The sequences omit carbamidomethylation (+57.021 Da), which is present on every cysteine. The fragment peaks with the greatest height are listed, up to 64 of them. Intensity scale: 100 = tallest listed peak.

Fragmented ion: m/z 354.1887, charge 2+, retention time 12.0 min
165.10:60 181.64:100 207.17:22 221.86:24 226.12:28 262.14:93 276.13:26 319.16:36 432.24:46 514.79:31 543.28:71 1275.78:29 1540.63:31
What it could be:
1) FAGIGDK (very likely)
PTMs: none | Precursor error: -3.0 ppm | Matched intensity: 46% | Bond coverage: 3 of 6 | Neutral mass: 706.363 Da
What each peak is: y(2) 262.14; b(3) 276.13; y(3) 319.16; y(4) 432.24; y(6)-NH3 543.28

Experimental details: The biological material was derived from Saccharomyces cerevisiae. Sample details: strain: BY4741; material: isolated vacuoles; genotype: wild type; time: stationary phase. The proteins had been digested by trypsin. Spectra were acquired by HCD fragmentation; the instrument was Orbitrap Eclipse.